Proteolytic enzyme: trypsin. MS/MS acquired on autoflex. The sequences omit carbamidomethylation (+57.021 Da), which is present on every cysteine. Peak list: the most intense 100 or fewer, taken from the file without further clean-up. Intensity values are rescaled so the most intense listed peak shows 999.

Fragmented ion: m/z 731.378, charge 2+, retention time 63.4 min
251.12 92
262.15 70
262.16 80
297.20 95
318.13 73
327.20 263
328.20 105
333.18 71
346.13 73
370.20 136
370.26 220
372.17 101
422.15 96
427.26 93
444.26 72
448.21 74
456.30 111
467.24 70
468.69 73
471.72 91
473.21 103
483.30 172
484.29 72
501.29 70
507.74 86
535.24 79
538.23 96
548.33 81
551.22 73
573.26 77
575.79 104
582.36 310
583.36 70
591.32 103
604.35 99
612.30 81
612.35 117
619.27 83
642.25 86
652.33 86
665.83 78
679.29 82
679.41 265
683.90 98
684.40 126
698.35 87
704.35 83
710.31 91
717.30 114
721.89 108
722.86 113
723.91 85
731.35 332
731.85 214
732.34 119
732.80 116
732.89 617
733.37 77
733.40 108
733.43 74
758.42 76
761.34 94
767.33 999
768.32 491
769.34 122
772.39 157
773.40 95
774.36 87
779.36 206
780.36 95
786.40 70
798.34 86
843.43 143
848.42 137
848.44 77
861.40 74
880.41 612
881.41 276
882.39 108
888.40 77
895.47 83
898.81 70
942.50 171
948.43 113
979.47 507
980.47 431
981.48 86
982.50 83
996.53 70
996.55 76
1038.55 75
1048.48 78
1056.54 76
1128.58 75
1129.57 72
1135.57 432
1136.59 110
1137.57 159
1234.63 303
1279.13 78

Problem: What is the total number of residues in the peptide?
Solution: Length: 13 residues.

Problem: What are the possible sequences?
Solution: {"NIVGVVLGCNNFR": "99%"}

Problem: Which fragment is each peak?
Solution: 710.31 (y5) | 767.33 (y6) | 880.41 (y7) | 979.47 (y8) | 1135.57 (y10) | 1234.63 (y11) | 327.20 (b3) | 483.30 (b5) | 582.36 (b6) | 895.47 (b9-17) | 722.86 (prec-17^2+) | 328.20 (b3 iso1) | 583.36 (b6 iso1) | 881.41 (y7 iso1) | 980.47 (y8 iso1)
Likely interfering peptide: GLYWVAPLNTDGR (2+, m/z 731.37): 448.21 (y4) | 772.39 (y7) | 843.43 (y8) | 942.50 (y9) | 1128.58 (y10)